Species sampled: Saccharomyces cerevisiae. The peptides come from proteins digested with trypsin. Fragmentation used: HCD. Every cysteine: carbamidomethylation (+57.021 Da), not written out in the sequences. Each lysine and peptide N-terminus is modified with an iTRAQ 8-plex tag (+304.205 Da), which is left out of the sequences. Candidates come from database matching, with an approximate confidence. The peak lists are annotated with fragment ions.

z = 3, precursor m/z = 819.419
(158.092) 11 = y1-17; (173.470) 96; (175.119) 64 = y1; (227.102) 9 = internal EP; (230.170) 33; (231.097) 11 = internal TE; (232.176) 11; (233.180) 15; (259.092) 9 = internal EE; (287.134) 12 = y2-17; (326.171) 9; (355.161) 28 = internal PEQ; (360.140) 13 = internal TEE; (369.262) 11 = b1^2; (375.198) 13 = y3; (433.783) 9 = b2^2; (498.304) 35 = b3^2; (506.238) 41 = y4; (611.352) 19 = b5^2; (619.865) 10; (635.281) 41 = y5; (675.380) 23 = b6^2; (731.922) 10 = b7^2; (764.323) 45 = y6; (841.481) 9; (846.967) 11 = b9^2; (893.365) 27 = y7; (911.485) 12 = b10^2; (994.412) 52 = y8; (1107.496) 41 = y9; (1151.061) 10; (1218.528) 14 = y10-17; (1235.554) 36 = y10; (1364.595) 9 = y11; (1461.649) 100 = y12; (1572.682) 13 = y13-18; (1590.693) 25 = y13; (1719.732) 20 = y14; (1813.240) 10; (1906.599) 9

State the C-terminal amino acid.
Arginine, written R.

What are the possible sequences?
KEEPEQLTEEEMAER
ID confidence: almost certain, 99%
Next best: none close

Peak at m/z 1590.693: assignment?
The ion at m/z 1590.693 is y13, corresponding to the last 13 residues (EPEQLTEEEMAER), charge 1+.

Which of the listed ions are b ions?
b1, b2, b3, b5, b6, b7, b9 and b10.